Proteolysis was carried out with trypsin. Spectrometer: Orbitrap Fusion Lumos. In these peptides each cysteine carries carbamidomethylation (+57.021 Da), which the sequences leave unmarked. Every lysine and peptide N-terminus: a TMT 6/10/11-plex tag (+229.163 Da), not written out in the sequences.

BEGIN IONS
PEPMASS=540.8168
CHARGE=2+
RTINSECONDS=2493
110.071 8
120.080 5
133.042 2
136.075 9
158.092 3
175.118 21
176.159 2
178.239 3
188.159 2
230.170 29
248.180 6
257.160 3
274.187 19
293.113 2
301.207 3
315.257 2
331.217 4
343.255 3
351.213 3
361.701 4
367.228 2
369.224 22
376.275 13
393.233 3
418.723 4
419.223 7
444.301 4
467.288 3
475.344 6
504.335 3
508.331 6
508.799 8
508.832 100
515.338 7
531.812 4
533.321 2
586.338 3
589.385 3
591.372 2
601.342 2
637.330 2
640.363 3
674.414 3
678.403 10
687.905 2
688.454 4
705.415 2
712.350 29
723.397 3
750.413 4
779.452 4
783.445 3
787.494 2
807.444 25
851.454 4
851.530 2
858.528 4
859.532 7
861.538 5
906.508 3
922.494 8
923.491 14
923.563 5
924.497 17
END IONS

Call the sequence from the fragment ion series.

The neutral mass of the precursor (m/z 540.8168, 2+) is 1079.619 Da.

y series read C-terminus first; origin at water plus a proton (19.018):
y1 175.118: +156.100 = R
y2 274.187: +99.069 = V
y 637.330: +363.143 = unidentified residues
y 750.413: +113.083 = L/I
What is left from the last y ion to MH+: 330.21 = T with the terminal +229.16

b ions, from the N-terminus, starting at a proton (1.007):
b1 331.217: +330.210 = T with the terminal +229.16
b2 444.301: +113.084 = L/I
b3 515.338: +71.037 = A
b4 678.403: +163.065 = Y
b5 807.444: +129.041 = E
b6 906.508: +99.064 = V
Interval from the last b ion to the full peptide (MH+ less H2O): 156.11 = R

Answer: the peptide is TIAYEVR, with calculated mass 1079.618 Da. The masses do not tell L from I, so that choice is not read from the ladders.

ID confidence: almost certain
Peak identities: 136.08 = immonium Y, 158.09 = y1-NH3, 175.12 = y1, 230.17 = cleaved tag, 257.16 = y2-NH3, 274.19 = y2, 331.22 = b1, 444.30 = b2, 515.34 = b3, 531.81 = prec-H2O 2+, 637.33 = y5, 678.40 = b4, 750.41 = y6, 779.45 = a5, 807.44 = b5, 906.51 = b6